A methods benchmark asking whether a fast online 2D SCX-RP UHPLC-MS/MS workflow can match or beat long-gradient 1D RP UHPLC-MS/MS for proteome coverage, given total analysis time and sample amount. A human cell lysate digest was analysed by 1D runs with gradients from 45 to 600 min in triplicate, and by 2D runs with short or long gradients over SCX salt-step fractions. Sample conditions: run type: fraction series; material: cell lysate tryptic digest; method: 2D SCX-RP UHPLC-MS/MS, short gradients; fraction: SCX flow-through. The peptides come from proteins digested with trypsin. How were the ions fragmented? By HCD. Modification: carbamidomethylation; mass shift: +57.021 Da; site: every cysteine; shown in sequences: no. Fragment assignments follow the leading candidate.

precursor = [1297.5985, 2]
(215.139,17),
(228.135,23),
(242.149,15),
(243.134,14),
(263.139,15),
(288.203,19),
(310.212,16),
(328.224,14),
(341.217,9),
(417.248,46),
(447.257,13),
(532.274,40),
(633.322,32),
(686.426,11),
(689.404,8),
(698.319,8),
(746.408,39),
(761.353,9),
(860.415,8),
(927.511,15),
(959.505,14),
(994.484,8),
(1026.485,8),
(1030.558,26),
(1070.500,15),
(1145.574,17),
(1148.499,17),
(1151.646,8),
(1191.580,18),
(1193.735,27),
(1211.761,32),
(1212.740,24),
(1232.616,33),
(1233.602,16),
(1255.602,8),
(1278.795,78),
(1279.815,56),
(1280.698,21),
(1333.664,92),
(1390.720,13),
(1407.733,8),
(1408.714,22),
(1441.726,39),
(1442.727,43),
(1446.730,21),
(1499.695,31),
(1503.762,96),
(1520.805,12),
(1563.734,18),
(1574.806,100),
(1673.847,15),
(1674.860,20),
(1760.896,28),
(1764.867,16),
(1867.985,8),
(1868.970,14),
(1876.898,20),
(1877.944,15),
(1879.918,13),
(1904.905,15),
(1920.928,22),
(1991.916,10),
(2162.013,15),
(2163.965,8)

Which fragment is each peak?
1574.806 y15, 1503.762 y14, 1333.664 y12, 417.248 y3, 532.274 y4, 746.408 y6, 1232.616 y11, 633.322 y5, 1760.896 y17, 1030.558 y9, 228.135 b2, 1920.928 y18, 1446.730 y13, 1674.860 y16+i, 288.203 y2, 1145.574 y10, 215.139 int IT, 1673.847 y16, 242.149 int AGI, 959.505 y8, 243.134 int EL, 341.217 int VAGI

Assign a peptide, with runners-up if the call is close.
LNEDMACSVAGITSDANVLTN[Deamidated]ELR, 90%

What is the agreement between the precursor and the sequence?
Error -6.8 ppm vs. calculated m/z 1297.6073.